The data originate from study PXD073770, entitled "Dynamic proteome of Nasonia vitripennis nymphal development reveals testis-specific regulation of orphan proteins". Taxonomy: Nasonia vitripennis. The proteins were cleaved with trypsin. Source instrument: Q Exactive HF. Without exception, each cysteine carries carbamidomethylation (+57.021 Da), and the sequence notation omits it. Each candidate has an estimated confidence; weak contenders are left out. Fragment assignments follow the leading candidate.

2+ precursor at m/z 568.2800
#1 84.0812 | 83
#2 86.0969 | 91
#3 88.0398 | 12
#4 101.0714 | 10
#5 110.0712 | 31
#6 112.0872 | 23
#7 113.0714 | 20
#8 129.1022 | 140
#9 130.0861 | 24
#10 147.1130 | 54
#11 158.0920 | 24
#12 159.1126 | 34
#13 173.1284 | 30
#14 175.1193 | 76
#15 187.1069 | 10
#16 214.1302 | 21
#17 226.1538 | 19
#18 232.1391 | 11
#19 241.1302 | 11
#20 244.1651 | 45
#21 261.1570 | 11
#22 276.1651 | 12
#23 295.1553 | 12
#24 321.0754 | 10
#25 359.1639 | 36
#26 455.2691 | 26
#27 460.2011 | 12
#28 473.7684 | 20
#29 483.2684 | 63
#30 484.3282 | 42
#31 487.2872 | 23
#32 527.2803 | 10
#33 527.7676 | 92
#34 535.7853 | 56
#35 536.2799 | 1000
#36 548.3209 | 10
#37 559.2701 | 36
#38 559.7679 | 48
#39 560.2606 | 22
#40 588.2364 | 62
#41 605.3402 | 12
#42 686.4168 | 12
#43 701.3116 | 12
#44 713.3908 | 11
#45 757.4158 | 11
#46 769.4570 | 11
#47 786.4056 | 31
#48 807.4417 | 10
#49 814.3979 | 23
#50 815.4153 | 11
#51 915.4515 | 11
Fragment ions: {"86.0969": "immonium L/I", "88.0398": "immonium D", "112.0872": "immonium R-17", "158.0920": "y1-17", "175.1193": "y1", "359.1639": "b3", "536.2799": "p-64(2+)", "548.3209": "y4", "559.2701": "p-18(2+)", "559.7679": "p-17(2+)", "588.2364": "b5", "701.3116": "b6", "713.3908": "y6-64", "786.4056": "a7", "814.3979": "b7", "915.4515": "y8-64"}
What it could be:
1. RSDNDLIM[Oxidation]R, 99%
Elemental formula: C44H78N16O17S; Monoisotopic mass: 1134.5452 Da; Precursor mass error: +0.3 ppm; Backbone bonds with an ion: 5 of 8; Protein match: Uncharacterized protein (A0A7M7T8T3); Taxon: Nasonia vitripennis; Measured neutral mass: 1134.545 Da